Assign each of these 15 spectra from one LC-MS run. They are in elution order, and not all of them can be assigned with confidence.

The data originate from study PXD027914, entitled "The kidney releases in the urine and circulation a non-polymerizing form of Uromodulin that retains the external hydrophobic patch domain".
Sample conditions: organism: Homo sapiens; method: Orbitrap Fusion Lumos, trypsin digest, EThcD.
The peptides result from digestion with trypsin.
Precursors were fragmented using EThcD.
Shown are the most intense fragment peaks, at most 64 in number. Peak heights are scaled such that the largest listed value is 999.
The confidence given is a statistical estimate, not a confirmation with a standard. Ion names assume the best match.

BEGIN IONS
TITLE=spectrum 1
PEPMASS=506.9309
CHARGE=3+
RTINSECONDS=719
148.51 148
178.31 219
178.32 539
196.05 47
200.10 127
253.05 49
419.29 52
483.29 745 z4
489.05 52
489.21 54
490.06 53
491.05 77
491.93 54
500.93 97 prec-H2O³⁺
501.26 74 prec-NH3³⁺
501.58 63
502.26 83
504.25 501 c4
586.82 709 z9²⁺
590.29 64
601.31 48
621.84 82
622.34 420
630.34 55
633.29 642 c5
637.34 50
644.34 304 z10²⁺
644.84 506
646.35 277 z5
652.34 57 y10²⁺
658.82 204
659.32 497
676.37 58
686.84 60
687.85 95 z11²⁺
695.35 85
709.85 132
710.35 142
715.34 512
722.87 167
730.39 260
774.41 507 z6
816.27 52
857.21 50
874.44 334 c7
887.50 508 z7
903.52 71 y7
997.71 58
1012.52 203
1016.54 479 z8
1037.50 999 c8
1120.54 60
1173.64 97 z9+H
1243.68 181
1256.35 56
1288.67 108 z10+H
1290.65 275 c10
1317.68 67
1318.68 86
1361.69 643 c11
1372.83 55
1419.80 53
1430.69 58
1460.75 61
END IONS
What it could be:
1. QSDREIQYRPAR, probability 0.99
Precursor error: +0.6 ppm | Bond coverage: 10 of 11 | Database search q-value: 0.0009

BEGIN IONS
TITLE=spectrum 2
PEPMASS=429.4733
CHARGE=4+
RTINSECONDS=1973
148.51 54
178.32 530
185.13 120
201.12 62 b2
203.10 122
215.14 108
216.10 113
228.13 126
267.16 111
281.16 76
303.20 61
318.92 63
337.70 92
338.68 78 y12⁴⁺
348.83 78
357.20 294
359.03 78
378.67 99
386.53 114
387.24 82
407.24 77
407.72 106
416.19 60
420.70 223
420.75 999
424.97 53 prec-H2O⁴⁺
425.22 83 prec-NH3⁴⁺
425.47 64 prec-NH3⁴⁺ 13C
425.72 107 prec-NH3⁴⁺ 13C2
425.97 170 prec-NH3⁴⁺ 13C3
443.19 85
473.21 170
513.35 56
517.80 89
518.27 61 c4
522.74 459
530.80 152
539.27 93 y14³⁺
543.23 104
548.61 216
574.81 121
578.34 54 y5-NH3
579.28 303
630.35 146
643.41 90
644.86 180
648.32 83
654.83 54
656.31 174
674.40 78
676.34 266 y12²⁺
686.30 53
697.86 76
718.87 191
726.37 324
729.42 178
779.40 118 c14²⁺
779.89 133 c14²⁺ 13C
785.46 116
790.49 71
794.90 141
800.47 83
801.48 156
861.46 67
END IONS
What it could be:
1. VTYHNM[Oxidation]TSGIVALHR, probability 0.90
Precursor error: +1.2 ppm | Bond coverage: 5 of 14 | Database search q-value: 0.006

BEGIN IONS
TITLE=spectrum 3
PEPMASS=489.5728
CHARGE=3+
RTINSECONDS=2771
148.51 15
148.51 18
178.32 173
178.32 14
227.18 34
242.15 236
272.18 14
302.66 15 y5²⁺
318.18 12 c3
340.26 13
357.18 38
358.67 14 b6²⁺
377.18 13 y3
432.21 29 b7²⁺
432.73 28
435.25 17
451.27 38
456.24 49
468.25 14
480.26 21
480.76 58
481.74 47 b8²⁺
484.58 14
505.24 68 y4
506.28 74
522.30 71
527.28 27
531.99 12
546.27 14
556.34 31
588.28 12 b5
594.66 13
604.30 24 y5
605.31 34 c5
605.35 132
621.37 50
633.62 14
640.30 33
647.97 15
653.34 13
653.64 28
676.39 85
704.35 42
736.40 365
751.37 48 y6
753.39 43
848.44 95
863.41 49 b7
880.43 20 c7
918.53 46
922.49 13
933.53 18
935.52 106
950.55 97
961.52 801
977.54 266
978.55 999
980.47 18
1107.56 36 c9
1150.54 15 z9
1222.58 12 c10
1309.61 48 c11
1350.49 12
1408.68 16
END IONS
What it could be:
1. KGDTWQFVQDSR, probability 0.90
Precursor error: +1.1 ppm | Bond coverage: 8 of 11 | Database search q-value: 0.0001
Apparently also in the isolation window: IQDVAYLR, charge 2, m/z 489.27; its peaks: b2 242.15, b3 357.18, y3 451.27, b4 456.24, y4 522.30, b5 527.28, y5 621.37, y6 736.40

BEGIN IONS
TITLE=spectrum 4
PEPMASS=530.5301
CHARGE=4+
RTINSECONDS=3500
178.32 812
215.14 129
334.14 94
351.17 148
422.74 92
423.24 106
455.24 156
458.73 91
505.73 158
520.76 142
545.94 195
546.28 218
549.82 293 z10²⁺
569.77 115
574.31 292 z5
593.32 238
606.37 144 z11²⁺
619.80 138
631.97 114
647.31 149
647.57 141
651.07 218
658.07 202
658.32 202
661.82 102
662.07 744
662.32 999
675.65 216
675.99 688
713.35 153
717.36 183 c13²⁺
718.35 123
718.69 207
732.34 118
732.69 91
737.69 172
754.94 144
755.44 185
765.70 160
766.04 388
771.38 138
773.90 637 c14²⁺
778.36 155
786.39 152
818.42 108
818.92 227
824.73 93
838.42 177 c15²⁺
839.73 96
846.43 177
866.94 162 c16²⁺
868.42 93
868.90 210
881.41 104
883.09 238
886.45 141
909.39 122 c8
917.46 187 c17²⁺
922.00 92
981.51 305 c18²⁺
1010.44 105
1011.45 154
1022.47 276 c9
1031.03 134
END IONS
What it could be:
1. FDQNC[Carbamidomethyl]GIGIKPVSLEGTKR, probability 0.90
Precursor error: +1.0 ppm | Bond coverage: 8 of 18 | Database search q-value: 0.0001

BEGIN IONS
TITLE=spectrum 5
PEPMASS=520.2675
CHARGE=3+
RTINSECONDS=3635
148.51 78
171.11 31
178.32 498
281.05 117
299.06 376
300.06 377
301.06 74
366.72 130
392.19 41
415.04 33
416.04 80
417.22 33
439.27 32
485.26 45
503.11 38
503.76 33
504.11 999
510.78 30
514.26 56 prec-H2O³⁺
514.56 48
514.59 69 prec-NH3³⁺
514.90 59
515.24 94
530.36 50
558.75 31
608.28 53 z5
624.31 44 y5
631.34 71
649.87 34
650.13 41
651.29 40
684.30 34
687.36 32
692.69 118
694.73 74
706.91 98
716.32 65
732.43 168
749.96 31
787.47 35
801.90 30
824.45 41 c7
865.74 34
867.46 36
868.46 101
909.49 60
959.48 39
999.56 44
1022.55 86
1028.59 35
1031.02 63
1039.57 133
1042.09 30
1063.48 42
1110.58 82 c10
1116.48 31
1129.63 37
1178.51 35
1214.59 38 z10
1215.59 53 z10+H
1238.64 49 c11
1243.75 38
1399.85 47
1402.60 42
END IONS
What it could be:
1. QISTIYTQASQYR, probability 0.90
Precursor error: +1.2 ppm | Bond coverage: 5 of 12 | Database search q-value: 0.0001

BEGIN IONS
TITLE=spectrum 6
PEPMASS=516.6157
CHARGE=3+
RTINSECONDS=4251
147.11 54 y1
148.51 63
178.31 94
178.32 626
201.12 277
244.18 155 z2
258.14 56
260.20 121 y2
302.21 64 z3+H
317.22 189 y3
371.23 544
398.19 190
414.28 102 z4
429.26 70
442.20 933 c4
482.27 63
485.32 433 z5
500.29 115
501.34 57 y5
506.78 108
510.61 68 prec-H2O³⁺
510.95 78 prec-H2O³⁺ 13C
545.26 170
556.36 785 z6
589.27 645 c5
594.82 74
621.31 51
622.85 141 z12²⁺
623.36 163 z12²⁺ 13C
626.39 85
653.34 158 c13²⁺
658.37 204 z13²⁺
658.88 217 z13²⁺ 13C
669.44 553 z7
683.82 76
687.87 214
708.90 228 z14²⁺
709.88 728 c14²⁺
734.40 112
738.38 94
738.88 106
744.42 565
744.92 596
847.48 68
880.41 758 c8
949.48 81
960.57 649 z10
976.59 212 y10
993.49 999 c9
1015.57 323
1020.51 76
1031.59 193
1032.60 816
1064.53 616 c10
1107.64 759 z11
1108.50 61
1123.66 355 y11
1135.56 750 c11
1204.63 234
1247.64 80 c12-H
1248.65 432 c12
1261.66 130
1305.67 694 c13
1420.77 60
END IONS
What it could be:
1. DTAHFGPHLAALGLK, probability 0.99
Precursor error: -0.2 ppm | Bond coverage: 12 of 14 | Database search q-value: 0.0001

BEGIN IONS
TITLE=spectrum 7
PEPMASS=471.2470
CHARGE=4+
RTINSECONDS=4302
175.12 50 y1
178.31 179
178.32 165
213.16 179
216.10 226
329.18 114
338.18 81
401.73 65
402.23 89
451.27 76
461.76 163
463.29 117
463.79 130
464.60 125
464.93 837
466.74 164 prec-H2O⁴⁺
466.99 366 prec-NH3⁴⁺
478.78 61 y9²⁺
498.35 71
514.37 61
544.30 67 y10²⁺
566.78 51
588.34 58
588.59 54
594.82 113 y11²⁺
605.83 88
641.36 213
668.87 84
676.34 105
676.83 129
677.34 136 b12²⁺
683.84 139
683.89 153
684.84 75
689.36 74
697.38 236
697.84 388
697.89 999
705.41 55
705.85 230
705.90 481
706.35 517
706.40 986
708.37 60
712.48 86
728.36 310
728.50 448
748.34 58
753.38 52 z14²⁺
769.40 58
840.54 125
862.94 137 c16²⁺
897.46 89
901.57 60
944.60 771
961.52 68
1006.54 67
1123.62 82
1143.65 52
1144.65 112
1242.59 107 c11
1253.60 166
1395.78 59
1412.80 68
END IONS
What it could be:
1. RFGDFATMVEAKPVTGR, probability 0.90
Precursor error: +1.2 ppm | Bond coverage: 7 of 16 | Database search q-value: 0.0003

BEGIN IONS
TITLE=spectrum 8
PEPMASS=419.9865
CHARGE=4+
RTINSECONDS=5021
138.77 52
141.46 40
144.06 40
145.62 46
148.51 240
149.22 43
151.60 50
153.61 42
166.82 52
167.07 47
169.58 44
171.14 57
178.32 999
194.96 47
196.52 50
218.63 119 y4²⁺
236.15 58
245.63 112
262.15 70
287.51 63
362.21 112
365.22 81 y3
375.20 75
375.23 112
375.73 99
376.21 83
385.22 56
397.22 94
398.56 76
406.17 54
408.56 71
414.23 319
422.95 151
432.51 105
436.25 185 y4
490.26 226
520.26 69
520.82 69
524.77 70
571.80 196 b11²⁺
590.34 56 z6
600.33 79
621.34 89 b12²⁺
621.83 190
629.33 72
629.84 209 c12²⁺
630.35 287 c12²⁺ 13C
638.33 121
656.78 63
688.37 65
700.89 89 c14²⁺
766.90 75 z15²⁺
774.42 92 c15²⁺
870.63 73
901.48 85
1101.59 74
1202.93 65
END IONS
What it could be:
1. KASEDALLKDAVAAFK, probability 0.90
Precursor error: +1.4 ppm | Bond coverage: 7 of 15 | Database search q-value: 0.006

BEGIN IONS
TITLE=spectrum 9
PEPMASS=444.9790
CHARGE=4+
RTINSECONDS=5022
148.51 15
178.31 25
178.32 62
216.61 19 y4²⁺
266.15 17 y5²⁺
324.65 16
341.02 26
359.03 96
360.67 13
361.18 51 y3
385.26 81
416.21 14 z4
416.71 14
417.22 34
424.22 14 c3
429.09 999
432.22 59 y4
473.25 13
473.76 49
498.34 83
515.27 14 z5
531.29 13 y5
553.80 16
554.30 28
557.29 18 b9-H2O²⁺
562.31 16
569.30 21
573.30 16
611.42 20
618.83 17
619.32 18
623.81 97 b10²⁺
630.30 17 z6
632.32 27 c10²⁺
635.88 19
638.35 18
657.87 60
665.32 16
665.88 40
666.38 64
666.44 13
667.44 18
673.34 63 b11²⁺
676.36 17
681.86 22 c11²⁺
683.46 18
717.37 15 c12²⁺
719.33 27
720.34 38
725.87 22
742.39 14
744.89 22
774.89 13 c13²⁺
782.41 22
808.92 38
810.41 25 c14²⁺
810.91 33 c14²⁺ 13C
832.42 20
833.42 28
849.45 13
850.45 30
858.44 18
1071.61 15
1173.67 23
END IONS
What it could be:
1. YDKLHLFDVDVADAR, probability 0.99
Precursor error: +1.5 ppm | Bond coverage: 7 of 14 | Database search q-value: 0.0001
Apparently also in the isolation window: DKEFQAILPLR, charge 3, m/z 443.92; its peaks: y3 385.26, y4 498.34, y5 611.42, b6 719.33, b7 832.42

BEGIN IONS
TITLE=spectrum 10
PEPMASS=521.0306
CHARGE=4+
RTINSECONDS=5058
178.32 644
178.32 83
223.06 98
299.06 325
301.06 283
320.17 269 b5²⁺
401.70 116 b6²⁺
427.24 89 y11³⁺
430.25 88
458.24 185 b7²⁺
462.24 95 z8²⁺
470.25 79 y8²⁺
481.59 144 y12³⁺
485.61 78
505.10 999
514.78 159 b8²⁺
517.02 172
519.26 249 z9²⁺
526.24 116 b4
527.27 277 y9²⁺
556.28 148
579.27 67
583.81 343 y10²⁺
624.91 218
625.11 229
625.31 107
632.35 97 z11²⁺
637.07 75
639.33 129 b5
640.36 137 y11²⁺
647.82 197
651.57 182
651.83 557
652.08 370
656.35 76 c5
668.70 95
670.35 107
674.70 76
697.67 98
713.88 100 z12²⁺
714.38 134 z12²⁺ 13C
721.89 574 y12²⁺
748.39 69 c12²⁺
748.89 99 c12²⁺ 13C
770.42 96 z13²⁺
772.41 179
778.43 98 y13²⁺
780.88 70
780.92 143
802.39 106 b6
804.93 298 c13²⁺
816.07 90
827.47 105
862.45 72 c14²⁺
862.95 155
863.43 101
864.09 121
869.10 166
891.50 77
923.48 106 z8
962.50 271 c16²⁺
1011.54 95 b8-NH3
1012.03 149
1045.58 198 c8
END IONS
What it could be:
1. HM[Oxidation]QIIYLINAQHIDSLR, probability 0.99
Precursor error: +2.2 ppm | Bond coverage: 10 of 16 | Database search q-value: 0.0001

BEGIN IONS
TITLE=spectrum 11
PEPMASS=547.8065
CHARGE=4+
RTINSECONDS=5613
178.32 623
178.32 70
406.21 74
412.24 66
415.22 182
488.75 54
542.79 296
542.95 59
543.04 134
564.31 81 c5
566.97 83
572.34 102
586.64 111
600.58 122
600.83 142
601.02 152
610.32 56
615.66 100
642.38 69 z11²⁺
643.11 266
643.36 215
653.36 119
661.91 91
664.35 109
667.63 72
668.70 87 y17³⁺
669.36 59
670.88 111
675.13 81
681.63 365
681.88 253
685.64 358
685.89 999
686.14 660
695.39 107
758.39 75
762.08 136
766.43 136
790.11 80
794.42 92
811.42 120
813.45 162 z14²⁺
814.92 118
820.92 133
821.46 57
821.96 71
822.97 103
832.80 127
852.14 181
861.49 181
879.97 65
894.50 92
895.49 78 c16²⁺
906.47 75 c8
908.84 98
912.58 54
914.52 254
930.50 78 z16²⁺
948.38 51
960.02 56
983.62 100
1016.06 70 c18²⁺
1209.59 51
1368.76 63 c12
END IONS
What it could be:
1. IAQAYNLDLLVHHANVQLR, probability 0.90
Precursor error: +2.6 ppm | Bond coverage: 7 of 18 | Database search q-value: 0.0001

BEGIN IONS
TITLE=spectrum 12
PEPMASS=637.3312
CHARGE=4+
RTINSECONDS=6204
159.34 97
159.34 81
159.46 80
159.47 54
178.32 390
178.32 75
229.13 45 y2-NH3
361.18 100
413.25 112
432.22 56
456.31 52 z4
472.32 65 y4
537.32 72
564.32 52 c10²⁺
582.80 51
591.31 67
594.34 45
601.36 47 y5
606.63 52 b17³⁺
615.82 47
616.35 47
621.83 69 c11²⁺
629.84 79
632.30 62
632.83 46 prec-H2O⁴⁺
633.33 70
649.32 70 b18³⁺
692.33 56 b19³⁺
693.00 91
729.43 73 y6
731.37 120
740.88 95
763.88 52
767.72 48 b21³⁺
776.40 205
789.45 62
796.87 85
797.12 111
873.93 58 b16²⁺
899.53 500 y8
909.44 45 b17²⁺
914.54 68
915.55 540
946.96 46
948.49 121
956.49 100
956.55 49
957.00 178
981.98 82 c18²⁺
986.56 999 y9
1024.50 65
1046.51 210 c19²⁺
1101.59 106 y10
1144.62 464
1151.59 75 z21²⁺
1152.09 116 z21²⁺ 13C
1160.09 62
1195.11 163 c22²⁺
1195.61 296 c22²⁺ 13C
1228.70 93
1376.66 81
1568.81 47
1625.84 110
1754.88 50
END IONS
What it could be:
1. VEQPVHVLAHDYGDSVAQELLAR, probability 0.99
Precursor error: +1.3 ppm | Bond coverage: 12 of 22 | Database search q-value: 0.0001

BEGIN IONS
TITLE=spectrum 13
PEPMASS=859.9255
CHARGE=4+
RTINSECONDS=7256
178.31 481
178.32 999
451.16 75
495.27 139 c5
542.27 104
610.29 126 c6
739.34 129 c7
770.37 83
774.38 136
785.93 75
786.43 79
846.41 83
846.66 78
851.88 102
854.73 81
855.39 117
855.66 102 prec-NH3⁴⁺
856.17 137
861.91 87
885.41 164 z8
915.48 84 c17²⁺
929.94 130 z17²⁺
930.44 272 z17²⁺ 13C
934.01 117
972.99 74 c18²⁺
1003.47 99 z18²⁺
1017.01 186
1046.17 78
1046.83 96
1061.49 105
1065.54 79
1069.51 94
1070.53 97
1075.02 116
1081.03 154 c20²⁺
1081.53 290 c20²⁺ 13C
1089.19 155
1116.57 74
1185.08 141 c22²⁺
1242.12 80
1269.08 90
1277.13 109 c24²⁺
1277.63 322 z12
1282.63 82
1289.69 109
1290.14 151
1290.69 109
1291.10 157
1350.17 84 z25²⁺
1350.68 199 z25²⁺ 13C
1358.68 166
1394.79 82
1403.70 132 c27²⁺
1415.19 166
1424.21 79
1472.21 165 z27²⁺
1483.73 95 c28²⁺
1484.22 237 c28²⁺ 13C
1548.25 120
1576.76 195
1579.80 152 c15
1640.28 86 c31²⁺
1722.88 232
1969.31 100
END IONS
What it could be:
1. GVHPSDELLALPADFHLDSEHALAVPGC[Carbamidomethyl]QGQR, probability 0.90
Precursor error: +2.9 ppm | Bond coverage: 13 of 31 | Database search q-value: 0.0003

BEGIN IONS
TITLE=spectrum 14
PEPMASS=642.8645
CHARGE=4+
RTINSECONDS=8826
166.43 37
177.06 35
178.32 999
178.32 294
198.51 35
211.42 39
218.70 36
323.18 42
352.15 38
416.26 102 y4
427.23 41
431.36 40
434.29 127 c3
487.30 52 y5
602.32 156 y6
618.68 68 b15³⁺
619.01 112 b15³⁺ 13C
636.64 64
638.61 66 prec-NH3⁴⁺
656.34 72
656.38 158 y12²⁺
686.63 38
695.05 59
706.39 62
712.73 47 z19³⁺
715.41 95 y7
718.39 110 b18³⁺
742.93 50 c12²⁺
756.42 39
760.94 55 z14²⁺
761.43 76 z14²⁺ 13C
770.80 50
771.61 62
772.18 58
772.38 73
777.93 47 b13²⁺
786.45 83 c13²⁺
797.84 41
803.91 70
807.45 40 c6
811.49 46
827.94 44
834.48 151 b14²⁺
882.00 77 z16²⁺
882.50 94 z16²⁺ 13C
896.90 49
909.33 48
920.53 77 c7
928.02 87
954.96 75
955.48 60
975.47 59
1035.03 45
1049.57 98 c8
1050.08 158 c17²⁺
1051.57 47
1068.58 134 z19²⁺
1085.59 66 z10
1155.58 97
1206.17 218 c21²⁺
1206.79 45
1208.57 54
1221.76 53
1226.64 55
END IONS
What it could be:
1. LFREPFLEKPPLSLWLDAGAIR, probability 0.95
Precursor error: +1.0 ppm | Bond coverage: 13 of 21 | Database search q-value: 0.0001

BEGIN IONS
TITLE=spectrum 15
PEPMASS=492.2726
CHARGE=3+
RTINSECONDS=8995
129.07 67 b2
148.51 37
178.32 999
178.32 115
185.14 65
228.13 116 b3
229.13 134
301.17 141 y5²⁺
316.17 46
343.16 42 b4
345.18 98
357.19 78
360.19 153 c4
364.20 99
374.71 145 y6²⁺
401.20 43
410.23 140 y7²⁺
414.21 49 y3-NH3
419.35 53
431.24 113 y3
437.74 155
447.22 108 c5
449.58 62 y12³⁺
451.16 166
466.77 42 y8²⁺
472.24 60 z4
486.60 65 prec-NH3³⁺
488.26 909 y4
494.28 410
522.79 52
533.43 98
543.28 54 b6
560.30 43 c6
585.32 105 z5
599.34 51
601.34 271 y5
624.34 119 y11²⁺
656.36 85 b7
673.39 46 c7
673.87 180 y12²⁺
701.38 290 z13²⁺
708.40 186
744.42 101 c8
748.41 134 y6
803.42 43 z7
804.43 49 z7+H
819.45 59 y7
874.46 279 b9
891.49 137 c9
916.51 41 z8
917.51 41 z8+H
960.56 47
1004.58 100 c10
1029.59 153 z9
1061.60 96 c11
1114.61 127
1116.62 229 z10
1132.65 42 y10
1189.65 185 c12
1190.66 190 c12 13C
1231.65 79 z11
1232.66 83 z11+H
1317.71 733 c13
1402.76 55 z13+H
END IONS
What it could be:
1. GAVDSLLAFIGQQR, probability 0.75
2. GAVDSLLAFLGQQR, probability 0.25
The I/L forms fit the peaks equally well.